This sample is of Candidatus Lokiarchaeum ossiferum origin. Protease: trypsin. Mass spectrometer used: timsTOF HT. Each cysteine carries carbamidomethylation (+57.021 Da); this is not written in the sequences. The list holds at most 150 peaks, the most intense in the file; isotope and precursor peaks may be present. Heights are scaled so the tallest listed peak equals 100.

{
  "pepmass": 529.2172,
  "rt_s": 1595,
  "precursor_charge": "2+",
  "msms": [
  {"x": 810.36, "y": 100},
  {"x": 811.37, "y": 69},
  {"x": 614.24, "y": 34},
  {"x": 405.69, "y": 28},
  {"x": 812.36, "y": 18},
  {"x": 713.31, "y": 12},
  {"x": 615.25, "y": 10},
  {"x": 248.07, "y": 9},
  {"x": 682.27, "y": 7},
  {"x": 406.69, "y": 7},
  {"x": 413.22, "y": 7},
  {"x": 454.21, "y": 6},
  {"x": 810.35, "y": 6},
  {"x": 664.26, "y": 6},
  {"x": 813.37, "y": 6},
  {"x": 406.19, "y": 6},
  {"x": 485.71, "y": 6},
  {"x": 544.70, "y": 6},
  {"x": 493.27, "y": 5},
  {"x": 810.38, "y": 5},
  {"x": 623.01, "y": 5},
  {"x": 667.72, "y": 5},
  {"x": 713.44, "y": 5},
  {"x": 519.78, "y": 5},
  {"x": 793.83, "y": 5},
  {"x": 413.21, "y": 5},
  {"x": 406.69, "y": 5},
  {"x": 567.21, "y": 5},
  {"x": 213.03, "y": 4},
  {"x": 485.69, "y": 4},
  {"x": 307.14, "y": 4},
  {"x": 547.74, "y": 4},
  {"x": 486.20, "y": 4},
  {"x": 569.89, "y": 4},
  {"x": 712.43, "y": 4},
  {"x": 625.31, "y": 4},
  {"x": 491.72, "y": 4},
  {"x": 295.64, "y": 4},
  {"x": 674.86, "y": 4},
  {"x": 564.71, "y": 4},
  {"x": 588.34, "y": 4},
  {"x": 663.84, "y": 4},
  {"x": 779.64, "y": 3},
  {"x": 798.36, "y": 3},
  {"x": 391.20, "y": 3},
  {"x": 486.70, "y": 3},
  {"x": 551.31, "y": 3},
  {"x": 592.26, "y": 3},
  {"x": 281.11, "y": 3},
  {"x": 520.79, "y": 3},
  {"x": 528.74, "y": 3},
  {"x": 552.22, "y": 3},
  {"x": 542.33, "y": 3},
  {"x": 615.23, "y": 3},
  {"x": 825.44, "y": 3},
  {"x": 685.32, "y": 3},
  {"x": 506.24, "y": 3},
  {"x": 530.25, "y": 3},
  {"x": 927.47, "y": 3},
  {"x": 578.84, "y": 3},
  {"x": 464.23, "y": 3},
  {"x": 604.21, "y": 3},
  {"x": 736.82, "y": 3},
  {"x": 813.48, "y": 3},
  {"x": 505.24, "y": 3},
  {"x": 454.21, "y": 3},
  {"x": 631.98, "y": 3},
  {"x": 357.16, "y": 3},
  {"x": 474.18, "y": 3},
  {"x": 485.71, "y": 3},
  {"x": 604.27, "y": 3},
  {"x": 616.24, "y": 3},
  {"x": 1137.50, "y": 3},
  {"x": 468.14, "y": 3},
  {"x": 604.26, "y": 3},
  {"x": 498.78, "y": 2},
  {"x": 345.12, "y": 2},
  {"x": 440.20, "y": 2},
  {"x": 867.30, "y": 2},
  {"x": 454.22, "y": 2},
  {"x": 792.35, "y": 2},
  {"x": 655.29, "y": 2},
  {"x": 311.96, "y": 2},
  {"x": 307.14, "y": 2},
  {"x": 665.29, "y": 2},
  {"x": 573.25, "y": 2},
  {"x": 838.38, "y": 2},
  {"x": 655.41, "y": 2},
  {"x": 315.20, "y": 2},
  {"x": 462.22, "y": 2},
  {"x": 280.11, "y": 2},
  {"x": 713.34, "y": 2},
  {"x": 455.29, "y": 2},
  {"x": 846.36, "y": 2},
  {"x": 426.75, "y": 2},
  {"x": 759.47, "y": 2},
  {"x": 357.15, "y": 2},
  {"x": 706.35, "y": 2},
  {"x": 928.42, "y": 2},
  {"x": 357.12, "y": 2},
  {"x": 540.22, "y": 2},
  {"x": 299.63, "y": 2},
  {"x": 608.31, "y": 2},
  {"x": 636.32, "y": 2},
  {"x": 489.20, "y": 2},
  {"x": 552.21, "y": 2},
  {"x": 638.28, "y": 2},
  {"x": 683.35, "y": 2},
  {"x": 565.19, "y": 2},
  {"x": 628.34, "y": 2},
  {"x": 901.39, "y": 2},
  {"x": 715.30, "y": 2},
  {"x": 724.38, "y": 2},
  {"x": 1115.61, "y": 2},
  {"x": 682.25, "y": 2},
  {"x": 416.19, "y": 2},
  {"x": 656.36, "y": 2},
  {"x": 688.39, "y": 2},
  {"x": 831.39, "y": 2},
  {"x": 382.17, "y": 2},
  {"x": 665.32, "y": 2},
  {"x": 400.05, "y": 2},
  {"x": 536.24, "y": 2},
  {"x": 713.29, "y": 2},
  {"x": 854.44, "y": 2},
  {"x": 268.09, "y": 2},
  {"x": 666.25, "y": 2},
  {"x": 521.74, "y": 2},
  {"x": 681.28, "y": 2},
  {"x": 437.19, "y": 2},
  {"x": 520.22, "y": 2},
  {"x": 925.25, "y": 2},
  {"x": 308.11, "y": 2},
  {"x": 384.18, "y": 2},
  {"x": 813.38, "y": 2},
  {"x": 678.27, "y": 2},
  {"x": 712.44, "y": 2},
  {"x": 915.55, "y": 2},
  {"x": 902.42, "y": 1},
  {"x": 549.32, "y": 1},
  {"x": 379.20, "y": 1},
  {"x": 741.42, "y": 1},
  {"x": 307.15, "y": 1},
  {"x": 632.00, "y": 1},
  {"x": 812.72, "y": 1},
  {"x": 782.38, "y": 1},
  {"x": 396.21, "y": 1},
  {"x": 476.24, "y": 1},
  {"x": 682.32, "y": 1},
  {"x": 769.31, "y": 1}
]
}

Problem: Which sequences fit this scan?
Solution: SCPVCFCK
Probability: 99%
Could also be: none

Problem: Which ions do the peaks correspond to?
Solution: 810.36 y6; 811.37 y6 13C; 614.24 y4; 405.69 y6++; 812.36 y6 13C2; 713.31 y5; 615.25 y4 13C; 248.07 b2; 454.21 y3; 664.26 PVCFC internal; 813.37 y6 13C3; 406.19 y6++ 13C; 307.14 y2; 357.16 y5++; 485.71 y7++; 468.14 CFC internal; 345.12 b3; 280.11 CF-CO internal; 437.19 y3-NH3; 520.22 parent-H2O++; 308.11 CF internal

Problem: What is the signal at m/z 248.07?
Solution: Ion: b2. m/z: 248.07. Corresponds to the first 2 residues (SC), charge 1+.

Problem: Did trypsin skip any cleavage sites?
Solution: No missed sites.

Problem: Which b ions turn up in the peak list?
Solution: b2 and b3.

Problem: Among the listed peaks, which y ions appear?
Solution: y2, y3, y4, y5, y6 and y7.